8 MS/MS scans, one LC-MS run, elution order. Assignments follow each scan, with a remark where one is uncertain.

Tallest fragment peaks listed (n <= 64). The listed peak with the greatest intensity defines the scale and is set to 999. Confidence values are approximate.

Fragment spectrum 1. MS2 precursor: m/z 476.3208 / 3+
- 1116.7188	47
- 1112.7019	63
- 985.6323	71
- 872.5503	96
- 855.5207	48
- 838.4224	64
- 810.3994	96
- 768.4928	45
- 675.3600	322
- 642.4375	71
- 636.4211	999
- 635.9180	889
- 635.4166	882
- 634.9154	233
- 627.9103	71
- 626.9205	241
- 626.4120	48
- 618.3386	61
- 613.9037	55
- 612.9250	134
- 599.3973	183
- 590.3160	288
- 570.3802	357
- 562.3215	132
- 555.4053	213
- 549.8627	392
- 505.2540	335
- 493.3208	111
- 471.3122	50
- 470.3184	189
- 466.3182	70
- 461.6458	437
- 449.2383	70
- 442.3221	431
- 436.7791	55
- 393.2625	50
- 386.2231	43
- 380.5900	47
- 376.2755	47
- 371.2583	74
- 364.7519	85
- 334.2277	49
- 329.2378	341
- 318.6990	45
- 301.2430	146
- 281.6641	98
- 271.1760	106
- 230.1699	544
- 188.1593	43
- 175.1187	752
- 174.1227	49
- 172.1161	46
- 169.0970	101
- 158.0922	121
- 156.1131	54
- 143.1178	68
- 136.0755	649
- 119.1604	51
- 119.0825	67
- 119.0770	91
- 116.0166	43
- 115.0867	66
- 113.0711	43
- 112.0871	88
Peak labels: 112.0871 imm(R-NH3) | 158.0922 y1-NH3 | 175.1187 y1 | 230.1699 tag ion | 271.1760 y2-NH3 | 301.2430 a1 | 329.2378 b1 | 364.7519 y4^2 | 393.2625 y5^2 | 436.7791 y6^2 | 442.3221 b2 | 470.3184 parent-H2O^3 | 493.3208 y7^2 | 549.8627 y8^2 | 555.4053 b3 | 570.3802 b7^2 | 626.9205 b8^2 | 642.4375 b4 | 768.4928 y5-NH3 | 855.5207 y6-NH3 | 872.5503 y6 | 985.6323 y7
First choice: [TMT6plex]-VILSGT[Dehydrated]K[TMT6plex]LR
Confidence: 0.90
Precursor mass error: -2.2 ppm; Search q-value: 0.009; Protein match: sulfate adenylyltransferase (sat, A0A6P1ZKR7); Protein positions: 373-381

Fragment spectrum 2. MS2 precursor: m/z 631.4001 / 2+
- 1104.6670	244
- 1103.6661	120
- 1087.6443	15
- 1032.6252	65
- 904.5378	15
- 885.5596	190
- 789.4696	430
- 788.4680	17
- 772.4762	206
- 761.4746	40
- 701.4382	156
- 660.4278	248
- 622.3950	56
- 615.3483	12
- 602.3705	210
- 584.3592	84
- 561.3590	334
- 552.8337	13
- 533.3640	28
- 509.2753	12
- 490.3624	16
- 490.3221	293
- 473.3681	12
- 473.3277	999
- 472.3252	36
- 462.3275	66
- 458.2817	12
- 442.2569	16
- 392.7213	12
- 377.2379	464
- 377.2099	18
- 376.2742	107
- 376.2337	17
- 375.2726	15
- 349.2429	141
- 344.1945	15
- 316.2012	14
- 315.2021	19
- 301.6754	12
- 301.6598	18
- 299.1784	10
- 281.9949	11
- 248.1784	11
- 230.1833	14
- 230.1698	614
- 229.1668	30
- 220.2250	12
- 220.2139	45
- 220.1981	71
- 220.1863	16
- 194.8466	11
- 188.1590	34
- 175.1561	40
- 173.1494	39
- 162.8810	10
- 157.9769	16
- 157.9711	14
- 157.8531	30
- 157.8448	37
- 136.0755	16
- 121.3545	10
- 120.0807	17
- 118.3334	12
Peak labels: 120.0807 imm(F) | 230.1698 tag ion | 349.2429 a1 | 376.2742 y1 | 377.2379 b1 | 462.3275 a2 | 473.3277 y2 | 490.3221 b2 | 533.3640 a3 | 561.3590 b3 | 584.3592 y3-H2O | 602.3705 y3 | 622.3950 parent-H2O^2 | 660.4278 b4 | 701.4382 y4 | 761.4746 a5 | 772.4762 y5 | 789.4696 b5 | 885.5596 y6
First choice: [TMT6plex]-FLAVEPK[TMT6plex]
Confidence: 0.99
Precursor mass error: +0.7 ppm; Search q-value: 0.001

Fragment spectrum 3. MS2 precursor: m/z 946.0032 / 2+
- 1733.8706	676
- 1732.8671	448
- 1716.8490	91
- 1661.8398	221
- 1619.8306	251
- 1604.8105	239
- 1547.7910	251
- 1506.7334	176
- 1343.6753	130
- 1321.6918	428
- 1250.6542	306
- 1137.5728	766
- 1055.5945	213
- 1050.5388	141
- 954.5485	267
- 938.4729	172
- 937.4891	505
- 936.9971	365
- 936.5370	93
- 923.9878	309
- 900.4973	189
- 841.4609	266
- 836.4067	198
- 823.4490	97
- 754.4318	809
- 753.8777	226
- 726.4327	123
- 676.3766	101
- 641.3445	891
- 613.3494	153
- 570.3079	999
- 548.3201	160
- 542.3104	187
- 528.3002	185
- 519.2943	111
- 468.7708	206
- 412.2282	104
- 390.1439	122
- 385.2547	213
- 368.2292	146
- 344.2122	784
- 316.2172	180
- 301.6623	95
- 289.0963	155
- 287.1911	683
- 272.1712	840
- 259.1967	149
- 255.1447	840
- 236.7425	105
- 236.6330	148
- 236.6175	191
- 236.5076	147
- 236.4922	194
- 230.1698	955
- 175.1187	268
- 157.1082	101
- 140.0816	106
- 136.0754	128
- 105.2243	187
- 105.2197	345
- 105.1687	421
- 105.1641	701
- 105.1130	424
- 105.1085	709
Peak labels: 136.0754 imm(Y) | 157.1082 y1-H2O | 175.1187 y1 | 230.1698 tag ion | 255.1447 y2-NH3 | 259.1967 a1 | 272.1712 y2 | 287.1911 b1 | 289.0963 internal C[Carbamidomethyl]Q | 316.2172 a2 | 344.2122 b2 | 368.2292 y3-NH3 | 385.2547 y3 | 390.1439 internal TC[Carbamidomethyl]Q | 542.3104 a4 | 548.3201 y4 | 570.3079 b4 | 613.3494 a5 | 641.3445 b5 | 676.3766 y5 | 726.4327 a6 | 754.4318 b6 | 823.4490 b7-H2O | 836.4067 y6 | 841.4609 b7 | 936.5370 b8-H2O | 936.9971 parent-H2O^2 | 937.4891 parent-NH3^2 | 954.5485 b8 | 1050.5388 y8 | 1055.5945 b9 | 1137.5728 y9 | 1250.6542 y10 | 1321.6918 y11 | 1343.6753 b11 | 1506.7334 b12 | 1547.7910 y13 | 1604.8105 y14 | 1619.8306 b13
First choice: [TMT6plex]-GGPEAISLTC[Carbamidomethyl]QYLPR
Confidence: 0.99
Precursor mass error: +2.4 ppm; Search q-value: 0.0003; Protein match: HD family phosphohydrolase (DQK91_03820, A0A6P1ZL16); Protein positions: 110-124

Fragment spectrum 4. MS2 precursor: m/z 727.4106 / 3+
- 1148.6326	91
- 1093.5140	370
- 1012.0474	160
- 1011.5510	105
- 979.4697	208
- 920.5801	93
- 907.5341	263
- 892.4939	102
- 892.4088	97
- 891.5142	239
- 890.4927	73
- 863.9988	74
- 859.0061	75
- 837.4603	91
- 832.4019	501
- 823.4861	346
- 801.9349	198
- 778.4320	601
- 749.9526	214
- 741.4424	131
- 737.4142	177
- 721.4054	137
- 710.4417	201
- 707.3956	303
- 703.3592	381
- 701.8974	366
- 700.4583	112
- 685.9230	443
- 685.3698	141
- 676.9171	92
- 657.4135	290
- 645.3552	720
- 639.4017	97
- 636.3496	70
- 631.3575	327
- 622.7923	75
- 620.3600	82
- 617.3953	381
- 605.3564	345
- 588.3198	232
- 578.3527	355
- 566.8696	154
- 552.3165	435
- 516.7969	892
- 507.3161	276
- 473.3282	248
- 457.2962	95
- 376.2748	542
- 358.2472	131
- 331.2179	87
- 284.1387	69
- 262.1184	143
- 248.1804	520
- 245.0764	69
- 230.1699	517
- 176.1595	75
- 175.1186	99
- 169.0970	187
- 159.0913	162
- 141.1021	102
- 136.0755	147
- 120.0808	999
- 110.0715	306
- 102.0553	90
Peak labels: 102.0553 imm(E) | 159.0913 imm(W) | 230.1699 tag ion | 358.2472 b2^2 | 376.2748 y1 | 507.3161 y2 | 516.7969 b4^2 | 552.3165 b5^2 | 578.3527 y3 | 636.3496 b6-H2O^2 | 645.3552 b6^2 | 701.8974 b7^2 | 707.3956 y4 | 721.4054 parent-H2O^3 | 737.4142 b8^2 | 778.4320 y5 | 801.9349 b9^2 | 837.4603 b10^2 | 891.5142 y6 | 1148.6326 y8
First choice: [TMT6plex]-K[TMT6plex]QW[Oxidation]DAWIAEAMK[TMT6plex]
Confidence: 0.75
Close rivals: something unlisted, probability 0.25

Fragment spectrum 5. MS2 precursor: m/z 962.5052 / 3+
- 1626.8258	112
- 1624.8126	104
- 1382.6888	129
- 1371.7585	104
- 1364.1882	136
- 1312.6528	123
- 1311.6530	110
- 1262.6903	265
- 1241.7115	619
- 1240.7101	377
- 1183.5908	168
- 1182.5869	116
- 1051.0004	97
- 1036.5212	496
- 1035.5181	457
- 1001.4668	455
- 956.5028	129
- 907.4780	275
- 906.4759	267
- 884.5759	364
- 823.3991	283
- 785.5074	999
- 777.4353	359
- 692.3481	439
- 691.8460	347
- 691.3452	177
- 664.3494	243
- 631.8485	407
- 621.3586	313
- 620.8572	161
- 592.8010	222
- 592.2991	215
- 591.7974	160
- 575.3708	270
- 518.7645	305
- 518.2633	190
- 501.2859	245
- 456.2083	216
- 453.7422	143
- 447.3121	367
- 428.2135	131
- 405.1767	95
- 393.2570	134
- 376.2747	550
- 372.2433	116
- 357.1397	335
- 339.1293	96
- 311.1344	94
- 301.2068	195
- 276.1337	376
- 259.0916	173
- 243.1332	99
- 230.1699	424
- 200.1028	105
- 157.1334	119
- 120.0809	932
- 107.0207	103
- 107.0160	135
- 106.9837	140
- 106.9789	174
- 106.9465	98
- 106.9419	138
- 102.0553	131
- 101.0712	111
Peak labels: 101.0712 imm(Q) | 102.0553 imm(E) | 120.0809 imm(F) | 230.1699 tag ion | 301.2068 b1 | 357.1397 internal PGSD | 372.2433 b2 | 376.2747 y1 | 393.2570 y5^2 | 405.1767 internal EFQ | 447.3121 y2 | 456.2083 internal PGSDV | 501.2859 b3 | 575.3708 y3 | 620.8572 y10^2 | 664.3494 b4 | 777.4353 b5 | 785.5074 y5 | 884.5759 y6 | 906.4759 b6 | 907.4780 b6+i | 956.5028 parent-H2O^3 | 1035.5181 b7 | 1036.5212 b7+i | 1182.5869 b8 | 1183.5908 b8+i | 1240.7101 y10
First choice: [TMT6plex]-AAEYIEEFQAIEPGSDVPLQAK[TMT6plex] with a sodium ion in place of a proton (+21.982 Da) (unlocalised)
Confidence: 0.90

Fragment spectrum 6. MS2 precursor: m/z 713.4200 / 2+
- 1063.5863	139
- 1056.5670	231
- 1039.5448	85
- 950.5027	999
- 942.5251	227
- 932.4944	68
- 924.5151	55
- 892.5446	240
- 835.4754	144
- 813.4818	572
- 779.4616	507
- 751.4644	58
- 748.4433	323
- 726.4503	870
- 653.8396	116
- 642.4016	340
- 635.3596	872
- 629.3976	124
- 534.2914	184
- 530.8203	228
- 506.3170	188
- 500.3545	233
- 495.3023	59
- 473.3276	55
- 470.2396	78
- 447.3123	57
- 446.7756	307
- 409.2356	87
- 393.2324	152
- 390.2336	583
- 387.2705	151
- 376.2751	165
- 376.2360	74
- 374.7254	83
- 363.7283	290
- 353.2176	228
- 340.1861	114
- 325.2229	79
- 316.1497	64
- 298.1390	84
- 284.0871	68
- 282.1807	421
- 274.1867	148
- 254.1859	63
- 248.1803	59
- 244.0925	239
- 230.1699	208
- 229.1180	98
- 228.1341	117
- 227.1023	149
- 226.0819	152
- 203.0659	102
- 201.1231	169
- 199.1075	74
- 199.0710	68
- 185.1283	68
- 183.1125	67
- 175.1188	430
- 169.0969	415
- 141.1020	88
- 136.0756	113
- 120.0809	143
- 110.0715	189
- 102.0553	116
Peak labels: 110.0715 imm(H) | 136.0756 imm(Y) | 230.1699 tag ion | 282.1807 internal IPA | 353.2176 internal PALA | 390.2336 b5^2 | 446.7756 b6^2 | 495.3023 b7^2 | 530.8203 b8^2 | 534.2914 y5 | 642.4016 b4 | 751.4644 a5 | 779.4616 b5 | 892.5446 b6
First choice: [TMT6plex]-ALLDHIPALAY
Confidence: 0.95
Precursor mass error: +1.7 ppm; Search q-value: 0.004

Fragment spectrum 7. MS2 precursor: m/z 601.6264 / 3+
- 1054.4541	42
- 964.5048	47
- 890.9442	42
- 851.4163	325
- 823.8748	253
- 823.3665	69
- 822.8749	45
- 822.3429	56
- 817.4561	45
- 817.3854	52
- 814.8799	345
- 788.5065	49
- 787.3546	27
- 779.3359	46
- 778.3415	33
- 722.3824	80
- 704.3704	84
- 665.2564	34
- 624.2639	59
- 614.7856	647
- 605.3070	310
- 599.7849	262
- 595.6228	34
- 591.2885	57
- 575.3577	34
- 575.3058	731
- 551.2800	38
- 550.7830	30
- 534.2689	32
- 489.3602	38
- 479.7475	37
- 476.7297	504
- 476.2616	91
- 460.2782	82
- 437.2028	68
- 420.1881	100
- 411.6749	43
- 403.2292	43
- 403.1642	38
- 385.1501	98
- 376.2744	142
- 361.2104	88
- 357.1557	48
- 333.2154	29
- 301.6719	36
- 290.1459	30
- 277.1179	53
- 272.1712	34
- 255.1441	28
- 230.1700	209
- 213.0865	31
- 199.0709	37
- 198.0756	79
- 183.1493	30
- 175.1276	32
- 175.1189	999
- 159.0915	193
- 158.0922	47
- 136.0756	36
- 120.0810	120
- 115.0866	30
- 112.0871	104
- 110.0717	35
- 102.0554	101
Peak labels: 102.0554 imm(E) | 112.0871 imm(R-NH3) | 120.0810 imm(F) | 158.0922 y1-NH3 | 175.1189 y1 | 230.1700 tag ion | 277.1179 internal FE | 290.1459 y2 | 333.2154 a1 | 361.2104 b1 | 403.2292 y3 | 411.6749 y7-NH3^2 | 420.1881 y7^2 | 460.2782 b2 | 476.7297 y8^2 | 534.2689 y4 | 575.3058 b3 | 595.6228 parent-H2O^3 | 605.3070 y5 | 614.7856 y10^2 | 665.2564 internal PD[Cation:Na]AMLD | 704.3704 b4-H2O | 822.3429 y7-NH3 | 851.4163 b5 | 964.5048 b6
First choice: [TMT6plex]-MVDFEIPDAMLDR + a sodium ion in place of a proton (+21.982 Da) (site open)
Confidence: 0.90
Protein match: Trigger factor (tig, A0A6P1ZGE1); Protein positions: 299-311

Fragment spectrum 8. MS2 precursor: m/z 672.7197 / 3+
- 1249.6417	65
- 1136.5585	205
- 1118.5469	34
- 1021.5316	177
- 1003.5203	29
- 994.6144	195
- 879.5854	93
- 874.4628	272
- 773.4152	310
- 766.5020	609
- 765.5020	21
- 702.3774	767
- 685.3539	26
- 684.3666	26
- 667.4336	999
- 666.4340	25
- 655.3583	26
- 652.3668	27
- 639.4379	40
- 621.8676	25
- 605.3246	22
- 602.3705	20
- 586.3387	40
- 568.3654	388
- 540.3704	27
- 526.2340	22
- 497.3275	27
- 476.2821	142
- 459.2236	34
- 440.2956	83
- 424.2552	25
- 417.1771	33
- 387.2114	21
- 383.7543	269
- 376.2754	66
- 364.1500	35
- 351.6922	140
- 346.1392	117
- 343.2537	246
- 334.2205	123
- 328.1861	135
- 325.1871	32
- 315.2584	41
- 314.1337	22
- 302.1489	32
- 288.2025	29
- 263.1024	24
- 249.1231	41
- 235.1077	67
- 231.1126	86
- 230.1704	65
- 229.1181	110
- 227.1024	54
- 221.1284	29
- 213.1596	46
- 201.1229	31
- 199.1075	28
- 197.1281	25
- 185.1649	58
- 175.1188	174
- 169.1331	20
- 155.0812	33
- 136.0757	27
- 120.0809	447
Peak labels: 120.0809 imm(F) | 155.0812 internal PG | 175.1188 y1 | 185.1649 internal VI-CO | 199.1075 internal PE-CO | 201.1229 internal ID-CO | 213.1596 internal VI | 221.1284 internal FT-CO | 227.1024 internal PE | 229.1181 internal ID | 230.1704 tag ion | 231.1126 internal FT-H2O | 235.1077 internal DF-CO | 249.1231 internal FT | 263.1024 internal DF | 288.2025 y2 | 314.1337 internal PES | 315.2584 a1 | 325.1871 internal PGAV | 328.1861 internal VID | 343.2537 b1 | 346.1392 internal DFT-H2O | 351.6922 y6^2 | 364.1500 internal DFT | 387.2114 y7^2 | 424.2552 internal PGAVV | 476.2821 y4 | 497.3275 b3 | 540.3704 a4 | 568.3654 b4 | 605.3246 y5 | 639.4379 a5 | 667.4336 b5 | 684.3666 y6-H2O | 685.3539 y6-NH3 | 702.3774 y6 | 766.5020 b6 | 773.4152 y7 | 874.4628 y8 | 879.5854 b7 | 994.6144 b8 | 1003.5203 y9-H2O | 1021.5316 y9 | 1118.5469 y10-H2O | 1136.5585 y10 | 1249.6417 y11
First choice: [TMT6plex]-LPGAVVIDFTAPESTIR via the M+1 peak
Confidence: 0.99
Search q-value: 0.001; Protein match: 4-hydroxy-tetrahydrodipicolinate reductase (dapB, A0ABX6NEU1); Protein positions: 61-77

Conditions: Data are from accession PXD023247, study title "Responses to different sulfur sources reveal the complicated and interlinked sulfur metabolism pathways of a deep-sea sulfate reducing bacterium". The biological source of the sample is Oceanidesulfovibrio marinus. A sulfate-reducing bacterium isolated from deep-sea cold seep sediment was grown in sulfate-reducing medium with different added sulfur sources (sulfate, thiosulfate, sulfite, sulfide) or incubated in situ at a cold seep versus the laboratory, and its proteome was compared by TMT-labelled quantitative proteomics. The runs are high-pH reverse-phase fractions of a pooled TMT-labelled peptide mixture. Recorded for this sample: run type: fraction series; strain: CS1; material: cells. The sample was digested using trypsin. How were the spectra acquired? On Q Exactive Plus, using HCD.